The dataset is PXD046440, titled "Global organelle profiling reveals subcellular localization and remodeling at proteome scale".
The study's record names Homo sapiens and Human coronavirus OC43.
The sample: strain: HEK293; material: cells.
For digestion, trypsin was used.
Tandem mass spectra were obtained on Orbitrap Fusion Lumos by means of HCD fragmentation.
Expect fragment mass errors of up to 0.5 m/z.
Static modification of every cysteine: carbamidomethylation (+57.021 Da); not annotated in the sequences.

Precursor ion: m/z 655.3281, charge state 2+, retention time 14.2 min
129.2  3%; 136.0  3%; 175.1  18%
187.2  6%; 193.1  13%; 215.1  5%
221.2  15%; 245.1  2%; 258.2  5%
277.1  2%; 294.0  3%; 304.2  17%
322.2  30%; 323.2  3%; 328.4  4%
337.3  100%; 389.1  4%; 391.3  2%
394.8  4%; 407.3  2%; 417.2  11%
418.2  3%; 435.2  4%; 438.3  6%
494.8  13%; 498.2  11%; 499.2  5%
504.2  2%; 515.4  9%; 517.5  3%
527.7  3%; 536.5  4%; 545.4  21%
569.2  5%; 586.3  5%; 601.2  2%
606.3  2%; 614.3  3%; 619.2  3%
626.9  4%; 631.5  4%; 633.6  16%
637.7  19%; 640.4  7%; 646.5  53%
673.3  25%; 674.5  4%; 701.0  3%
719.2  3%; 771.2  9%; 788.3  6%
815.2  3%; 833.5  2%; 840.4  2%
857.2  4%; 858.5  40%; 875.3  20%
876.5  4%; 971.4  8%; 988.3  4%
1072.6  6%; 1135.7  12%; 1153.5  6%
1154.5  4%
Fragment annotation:
175.1: y1
515.4: y4
586.3: y5
673.3: y6
337.3: y6^2+
788.3: y7
394.8: y7^2+
875.3: y8
438.3: y8^2+
494.8: y9^2+
545.4: y10^2+
626.9: y11^2+
221.2: b2
322.2: b3
435.2: b4
1135.7: b11
498.2: y4-NH3
569.2: y5-NH3
858.5: y8-NH3
971.4: y9-NH3
1072.6: y10-NH3
304.2: b3-H2O
417.2: b4-H2O
504.2: b5-H2O
619.2: b6-H2O
193.1: a2
407.3: a4
646.5: prec-H2O^2+
136.0: Y immonium
499.2: y4-NH3 iso1
674.5: y6 iso1
876.5: y8 iso1
Best candidate: GYTISDSAPSRR
Est. probability: 99%
Modified residues: none
Chemical formula: C54H88N18O20
Monoisotopic mass: 1308.6422 Da
Explained intensity: 77%
Bonds covered: 9 of 11
Precursor neutral mass: 1308.642 Da